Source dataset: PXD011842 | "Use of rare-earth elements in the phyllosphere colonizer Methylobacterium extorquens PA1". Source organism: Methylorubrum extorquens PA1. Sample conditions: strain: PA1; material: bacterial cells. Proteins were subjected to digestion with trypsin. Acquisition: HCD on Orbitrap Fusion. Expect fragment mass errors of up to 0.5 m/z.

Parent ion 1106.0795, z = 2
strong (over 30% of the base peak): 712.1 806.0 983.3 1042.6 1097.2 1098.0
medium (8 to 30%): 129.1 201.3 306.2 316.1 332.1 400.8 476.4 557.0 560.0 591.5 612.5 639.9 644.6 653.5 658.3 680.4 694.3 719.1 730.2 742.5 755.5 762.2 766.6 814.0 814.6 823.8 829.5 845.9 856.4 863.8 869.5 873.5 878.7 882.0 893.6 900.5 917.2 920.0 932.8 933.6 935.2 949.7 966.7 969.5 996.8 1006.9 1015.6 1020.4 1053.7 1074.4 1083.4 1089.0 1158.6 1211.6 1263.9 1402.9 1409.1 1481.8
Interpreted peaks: y1-18 (129.1), a2 (201.3), y4 (476.4), y5 (591.5), y6 (719.1), y15^2 (814.0), y8-18 (873.5), y19-18^2 (983.3), parent-18^2 (1097.2)
Putative peptide: DLVEGAPKPVKEGATKDEAEK (0.90)
Monoisotopic mass: 2210.1430 Da; Error: +0.6 ppm; Intensity explained: 23%; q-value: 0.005; From protein: Large ribosomal subunit protein bL12 (rplL, A9W8N7); Position in protein: 90-110; Measured neutral mass: 2210.144 Da; Residues whose order the peaks leave open: D1-A6, P7-T15, E18-K21